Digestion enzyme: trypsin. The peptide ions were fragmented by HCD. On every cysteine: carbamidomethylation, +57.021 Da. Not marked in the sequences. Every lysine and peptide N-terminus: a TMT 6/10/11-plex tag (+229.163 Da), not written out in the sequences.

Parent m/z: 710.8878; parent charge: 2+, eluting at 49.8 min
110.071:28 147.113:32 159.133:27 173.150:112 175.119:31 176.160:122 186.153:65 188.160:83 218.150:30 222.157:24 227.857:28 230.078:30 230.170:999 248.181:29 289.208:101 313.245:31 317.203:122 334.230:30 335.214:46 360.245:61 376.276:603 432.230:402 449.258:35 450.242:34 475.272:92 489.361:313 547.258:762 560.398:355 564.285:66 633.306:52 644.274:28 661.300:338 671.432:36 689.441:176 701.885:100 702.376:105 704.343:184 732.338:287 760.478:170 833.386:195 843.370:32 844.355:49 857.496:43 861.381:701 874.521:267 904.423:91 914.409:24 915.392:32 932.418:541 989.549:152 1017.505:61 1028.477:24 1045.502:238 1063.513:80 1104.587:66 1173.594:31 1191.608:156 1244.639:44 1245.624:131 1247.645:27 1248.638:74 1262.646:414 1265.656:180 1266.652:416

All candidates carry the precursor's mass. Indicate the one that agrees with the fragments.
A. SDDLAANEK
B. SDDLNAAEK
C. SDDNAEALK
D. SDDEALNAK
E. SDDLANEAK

It is C, SDDNAEALK. Ion matches (b and y): 8 for A, 8 for B, 15 for C, 8 for D and 8 for E.

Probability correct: 99%
Peak labels:
230.078: int DN
230.170: intact tag
289.208: a1
317.203: b1
376.276: y1
432.230: b2
489.361: y2
547.258: b3
560.398: y3
633.306: a4
644.274: b4-NH3
661.300: b4
671.432: y4-H2O
689.441: y4
701.885: parent-H2O 2+
702.376: parent-NH3 2+
704.343: a5
732.338: b5
760.478: y5
833.386: a6
843.370: b6-H2O
844.355: b6-NH3
857.496: y6-NH3
861.381: b6
874.521: y6
904.423: a7
914.409: b7-H2O
915.392: b7-NH3
932.418: b7
989.549: y7
1017.505: a8
1028.477: b8-NH3
1045.502: b8